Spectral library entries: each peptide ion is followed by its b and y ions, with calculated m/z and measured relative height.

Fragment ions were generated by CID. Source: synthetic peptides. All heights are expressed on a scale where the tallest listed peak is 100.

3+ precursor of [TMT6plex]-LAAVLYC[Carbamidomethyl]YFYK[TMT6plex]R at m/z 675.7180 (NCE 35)
343.254  19 b1+,
348.224  2 y3++,
414.291  16 b2+,
421.758  3 y4++,
485.328  24 b3+,
503.290  10 y5++,
532.377  5 y2+,
583.305  11 y6++,
584.397  47 b4+,
664.837  7 y7++,
695.440  6 y3+,
697.481  45 b5+,
721.379  20 y8++,
770.913  21 y9++,
806.431  36 y10++,
842.509  100 y4+,
860.544  16 b6+,
926.018  25 b11++,
1005.572  8 y5+,
1020.575  8 b7+,
1165.603  8 y6+,
1183.638  3 b8+,
1328.666  8 y7+,
1330.707  4 b9+,
1441.750  6 y8+,
1493.770  1 b10+,
1540.818  1 y9+

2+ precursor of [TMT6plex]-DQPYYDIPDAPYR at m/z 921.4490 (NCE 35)
345.197  10 b1+,
435.235  3 y3+,
473.256  12 b2+,
473.735  2 y8++,
506.272  79 y4+,
570.308  1 b3+,
621.299  3 y5+,
718.352  12 y6+,
733.372  5 b4+,
831.436  79 y7+,
896.435  6 b5+,
946.463  3 y8+,
1011.462  100 b6+,
1109.526  2 y9+,
1124.546  21 b7+,
1272.589  1 y10+,
1336.626  57 b9+,
1369.642  15 y11+,
1407.663  5 b10+,
1497.701  4 y12+,
1667.779  1 b12+

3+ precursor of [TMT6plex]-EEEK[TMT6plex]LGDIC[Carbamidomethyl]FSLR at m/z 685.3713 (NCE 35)
359.213  3 b1+,
487.782  7 b4++,
488.255  6 b2+,
522.303  3 y4+,
544.324  8 b5++,
572.834  6 b6++,
617.298  6 b3+,
630.348  100 b7++,
719.408  10 y10++,
766.905  8 b9++,
783.929  11 y11++,
795.418  38 y6+,
840.439  10 b10++,
848.451  8 y12++,
883.955  7 b11++,
910.445  2 y7+,
940.497  12 b12++,
967.467  5 y8+,
1080.551  2 y9+,
1087.640  1 b5+

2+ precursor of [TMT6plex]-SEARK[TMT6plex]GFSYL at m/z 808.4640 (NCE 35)
317.202  7 b1+,
446.245  26 b2+,
472.276  1 y6++,
515.824  12 b5++,
517.282  9 b3+,
529.266  12 y4+,
544.335  13 b6++,
550.327  2 y7++,
586.287  100 y5+,
617.869  30 b7++,
650.367  8 y9++,
661.385  50 b8++,
673.383  16 b4+,
742.917  99 b9++,
943.545  21 y6+,
1087.662  1 b6+,
1099.646  5 y7+,
1170.683  28 y8+,
1234.731  1 b7+,
1299.726  7 y9+

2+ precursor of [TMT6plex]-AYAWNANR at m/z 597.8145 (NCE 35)
175.119  10 y1+,
289.162  4 y2+,
301.207  50 b1+,
360.199  15 y3+,
447.714  4 y7++,
464.271  54 b2+,
474.242  22 y4+,
535.308  91 b3+,
660.321  35 y5+,
721.387  59 b4+,
731.358  44 y6+,
835.430  75 b5+,
894.422  100 y7+,
906.467  61 b6+,
1020.510  59 b7+

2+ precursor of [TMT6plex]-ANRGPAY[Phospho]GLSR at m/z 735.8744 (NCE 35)
262.151  33 y2+,
301.207  19 b1+,
338.147  5 y5++,
363.216  2 b5++,
373.665  7 y6++,
375.235  7 y3+,
398.735  13 b6++,
415.250  26 b2+,
422.192  5 y7++,
432.257  51 y4+,
450.702  5 y8++,
520.250  14 b7++,
528.753  9 y9++,
548.761  28 b8++,
571.351  61 b3+,
585.774  27 y10++,
605.303  46 b9++,
628.373  47 b4+,
648.819  32 b10++,
675.286  59 y5+,
725.426  10 b5+,
746.323  10 y6+,
796.463  22 b6+,
843.376  45 y7+,
900.398  100 y8+,
1039.492  19 b7+,
1056.499  23 y9+,
1096.514  16 b8+,
1170.542  16 y10+,
1209.598  30 b9+,
1296.630  35 b10+

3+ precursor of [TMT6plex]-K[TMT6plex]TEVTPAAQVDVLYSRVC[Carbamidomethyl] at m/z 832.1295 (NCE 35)
344.742  1 b2++,
409.263  20 b3++,
434.218  3 y3+,
458.797  13 b4++,
506.250  2 y8++,
509.321  33 b5++,
521.250  11 y4+,
557.847  4 b6++,
587.428  3 b1+,
593.366  35 b7++,
619.814  3 y10++,
628.884  41 b8++,
684.313  40 y5+,
688.476  2 b2+,
690.851  1 y12++,
692.914  100 b9++,
739.377  47 y13++,
742.448  30 b10++,
789.901  3 y14++,
797.397  38 y6+,
799.961  85 b11++,
817.518  12 b3+,
849.496  33 b12++,
896.466  36 y7+,
906.038  26 b13++,
916.587  13 b4+,
987.569  8 b14++,
1011.493  64 y8+,
1017.634  31 b5+,
1031.085  3 b15++,
1109.136  10 b16++,
1110.561  33 y9+,
1158.670  14 b17++,
1185.724  4 b7+,
1238.620  15 y10+,
1256.761  8 b8+,
1309.657  8 y11+,
1380.694  2 y12+,
1384.820  2 b9+,
1477.747  15 y13+,
1578.794  3 y14+,
1677.863  1 y15+

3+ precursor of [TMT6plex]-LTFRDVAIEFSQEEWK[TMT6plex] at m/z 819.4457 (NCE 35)
343.254  5 b1+,
346.202  1 y3++,
374.239  4 b4++,
376.276  30 y1+,
410.724  1 y4++,
431.753  33 b5++,
444.302  3 b2+,
481.287  4 b6++,
516.806  13 b7++,
518.269  2 y6++,
562.355  69 y2+,
573.348  25 b8++,
591.370  4 b3+,
637.869  58 b9++,
656.325  1 y8++,
691.398  48 y3+,
711.403  42 b10++,
712.867  8 y9++,
747.471  6 b4+,
748.385  2 y10++,
754.919  27 b11++,
797.919  13 y11++,
862.498  9 b5+,
883.470  77 b13++,
933.483  11 y13++,
948.499  100 y5+,
961.567  6 b6+,
1007.018  3 y14++,
1032.604  11 b7+,
1035.531  26 y6+,
1041.031  20 b15++,
1057.541  19 y15++,
1145.688  14 b8+,
1182.599  22 y7+,
1274.731  15 b9+,
1311.642  8 y8+,
1421.799  6 b10+,
1424.726  3 y9+,
1495.763  2 y10+,
1508.831  4 b11+,
1594.831  6 y11+,
1636.890  1 b12+,
1894.975  2 b14+

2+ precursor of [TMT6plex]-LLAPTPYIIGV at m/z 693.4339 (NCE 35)
288.192  31 y3+,
343.254  50 b1+,
401.276  6 y4+,
456.338  75 b2+,
527.375  50 b3+,
564.339  6 y5+,
661.392  50 y6+,
725.476  56 b5+,
859.492  25 y8+,
930.529  19 y9+,
985.592  37 b7+,
1043.614  12 y10+,
1098.676  100 b8+

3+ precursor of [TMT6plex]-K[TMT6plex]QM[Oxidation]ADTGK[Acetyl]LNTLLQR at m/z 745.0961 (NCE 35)
294.218  6 b1++,
303.178  7 y2+,
315.700  4 y5++,
358.247  15 b2++,
416.262  14 y3+,
429.264  2 y7++,
431.765  6 b3++,
467.283  5 b4++,
514.317  1 y8++,
524.797  66 b5++,
529.346  16 y4+,
575.321  15 b6++,
587.428  10 b1+,
593.351  2 y10++,
603.831  7 b7++,
630.393  18 y5+,
650.865  5 y11++,
686.383  3 y12++,
688.884  33 b8++,
715.487  9 b2+,
745.426  3 b9++,
759.901  2 y13++,
802.448  19 b10++,
823.930  2 y14++,
852.971  19 b11++,
857.520  53 y7+,
862.522  2 b3+,
909.513  11 b12++,
933.559  12 b4+,
966.055  23 b13++,
1027.626  11 y8+,
1030.085  23 b14++,
1048.586  5 b5+,
1084.647  28 y9+,
1149.634  1 b6+,
1185.695  100 y10+,
1206.655  2 b7+,
1300.722  11 y11+,
1371.759  8 y12+,
1518.794  1 y13+